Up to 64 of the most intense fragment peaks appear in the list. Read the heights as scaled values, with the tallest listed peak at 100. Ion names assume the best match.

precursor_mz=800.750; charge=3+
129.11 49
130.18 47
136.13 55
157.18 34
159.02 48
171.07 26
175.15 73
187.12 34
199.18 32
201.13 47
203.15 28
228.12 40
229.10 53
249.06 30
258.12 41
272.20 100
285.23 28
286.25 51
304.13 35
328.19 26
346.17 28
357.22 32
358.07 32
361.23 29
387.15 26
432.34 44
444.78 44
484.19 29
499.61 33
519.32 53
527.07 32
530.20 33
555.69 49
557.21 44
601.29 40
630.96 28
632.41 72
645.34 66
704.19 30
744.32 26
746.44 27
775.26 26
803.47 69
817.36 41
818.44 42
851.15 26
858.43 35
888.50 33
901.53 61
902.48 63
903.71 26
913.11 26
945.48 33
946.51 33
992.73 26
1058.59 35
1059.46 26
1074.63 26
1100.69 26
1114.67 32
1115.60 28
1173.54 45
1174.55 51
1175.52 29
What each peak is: y1 175.15, y6 632.41, y9 901.53, y5 519.32, a1 129.11, b11 1173.54, y4 432.34, b8(2+) 444.78, b7 817.36, b2 258.12, b10 1058.59, y2 304.13, y1-18 157.18, b9 945.48, b8 888.50, y12 1114.67, y12+i 1115.60, b3-17 328.19, b10+i 1059.46
Peptide call: RTSDEDLAGLDLGGVVGIISGAER - 99%
Modified residues: none; Calculated monoisotopic mass: 2399.2292 Da; Bonds covered: 13 of 23; Organism: Mycolicibacterium smegmatis

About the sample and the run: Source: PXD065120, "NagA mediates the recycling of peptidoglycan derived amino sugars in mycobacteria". The sample derives from Mycolicibacterium smegmatis. The sample: material: whole cells; medium: Middlebrook 7H9; time: mid-exponential phase (OD600 0.8); genotype: nagA deletion mutant. The protein sample was treated with trypsin for digestion. Mass spectrometer used: Orbitrap Fusion. Fragment m/z values are accurate only to about 0.5.